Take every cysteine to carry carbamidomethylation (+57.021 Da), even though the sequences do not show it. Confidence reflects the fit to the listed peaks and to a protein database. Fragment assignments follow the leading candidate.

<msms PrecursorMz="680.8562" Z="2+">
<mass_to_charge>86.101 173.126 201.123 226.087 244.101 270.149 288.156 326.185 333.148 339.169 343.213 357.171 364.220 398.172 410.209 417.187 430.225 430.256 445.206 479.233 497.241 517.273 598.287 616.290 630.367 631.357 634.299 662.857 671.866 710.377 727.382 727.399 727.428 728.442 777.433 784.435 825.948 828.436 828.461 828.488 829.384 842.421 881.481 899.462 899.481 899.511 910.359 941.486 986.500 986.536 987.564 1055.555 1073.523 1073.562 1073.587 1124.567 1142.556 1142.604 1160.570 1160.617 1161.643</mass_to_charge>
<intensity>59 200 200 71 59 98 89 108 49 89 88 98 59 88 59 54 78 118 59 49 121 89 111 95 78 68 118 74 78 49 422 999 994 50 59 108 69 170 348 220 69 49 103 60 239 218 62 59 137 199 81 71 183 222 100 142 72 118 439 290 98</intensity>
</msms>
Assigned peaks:
* 343.213 = y3
* 517.273 = y5
* 630.367 = y6
* 727.399 = y7
* 828.461 = y8
* 899.481 = y9
* 986.536 = y10
* 1073.562 = y11
* 1160.570 = y12
* 201.123 = b2
* 288.156 = b3
* 634.299 = b7
* 326.185 = y3-NH3
* 710.377 = y7-NH3
* 881.481 = y9-H2O
* 1055.555 = y11-H2O
* 270.149 = b3-H2O
* 357.171 = b4-H2O
* 616.290 = b7-H2O
* 173.126 = a2
Best hit: SLSSSATPLSSPAR, 99%
PTMs: none
Formula: C56H97N17O22
Calculated monoisotopic mass: 1359.6994 Da
Mass error: -1.1 ppm
Share of listed intensity explained: 43%
Bonds covered: 9 of 13
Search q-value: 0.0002
Protein match: Proline-rich protein 36 (PRR36, Q9H6K5)
Organism: Homo sapiens

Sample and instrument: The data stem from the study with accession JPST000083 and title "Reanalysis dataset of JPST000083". Organism: Homo sapiens. Recorded for this sample: strain: 414C2 induced pluripotent stem cell line; material: cells. Peptides were produced with trypsin as the protease. These spectra were measured on TripleTOF 5600.